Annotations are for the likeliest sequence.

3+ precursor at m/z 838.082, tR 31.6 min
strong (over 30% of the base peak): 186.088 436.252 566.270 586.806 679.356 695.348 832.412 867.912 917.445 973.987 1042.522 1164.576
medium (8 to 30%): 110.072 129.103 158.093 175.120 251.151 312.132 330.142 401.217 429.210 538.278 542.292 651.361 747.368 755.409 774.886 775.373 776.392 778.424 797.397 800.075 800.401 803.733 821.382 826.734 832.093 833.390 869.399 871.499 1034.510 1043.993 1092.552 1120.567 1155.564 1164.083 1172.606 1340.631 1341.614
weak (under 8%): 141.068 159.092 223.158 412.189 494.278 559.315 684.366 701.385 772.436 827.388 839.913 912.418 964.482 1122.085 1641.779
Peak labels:
  175.120 y1 +R
  559.315 y4 +PMR
  701.385 y6 +AA
  772.436 y7 +A
  871.499 y8 +V
  436.252 y8(2+)
  1172.606 y10 +WD
  586.806 y10(2+)
  774.886 y13(2+) +FND
  867.912 y15(2+) +GE
  917.445 y16(2+) +V
  973.987 y17(2+) +L
  1042.522 y18(2+) +H
  1120.567 y20(2+) +GV
  1164.083 y21(2+) +S
  776.392 y21(3+)
  186.088 b2 +NA
  330.142 b4 +SG
  429.210 b5 +V
  566.270 b6 +H
  679.356 b7 +L
  778.424 b8 +V
  964.482 b10 +GE
  1340.631 b13 +FND
  821.382 b15(2+) +WD
  542.292 y4-17
  684.366 y6-17
  755.409 y7-17
  1155.564 y10-17
  312.132 b4-18
  412.189 b5-17
  158.093 a2
  401.217 a5
  538.278 a6
  651.361 a7
  832.412 prec-17(3+)
  223.158 internal HL-28
  251.151 internal HL
  110.072 imm H
  159.092 imm W
  1164.576 y21(2+) iso1
Proposed peptide: NASGVHLVGEFNDWDVAAAPMRR (confidence 99%)
Chemical formula: C109H166N34O33S
Calculated monoisotopic mass: 2511.2077 Da
Explained intensity: 80%
Bonds covered: 14 of 22
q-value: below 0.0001

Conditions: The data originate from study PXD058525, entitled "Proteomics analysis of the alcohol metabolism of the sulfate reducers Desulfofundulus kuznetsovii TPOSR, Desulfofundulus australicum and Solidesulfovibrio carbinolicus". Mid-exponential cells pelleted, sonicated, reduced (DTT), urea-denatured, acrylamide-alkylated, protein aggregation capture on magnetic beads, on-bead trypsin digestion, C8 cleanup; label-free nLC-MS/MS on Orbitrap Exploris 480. Sample details: material: cells; genotype: wild type; treatment: electron donor: methanol; dose: 20 mM; medium: sulfate basal medium with cobalt and vitamin B12; time: mid-exponential phase. Proteolysis: trypsin. The measurements used Orbitrap Exploris 480 as the mass spectrometer and HCD for fragmentation.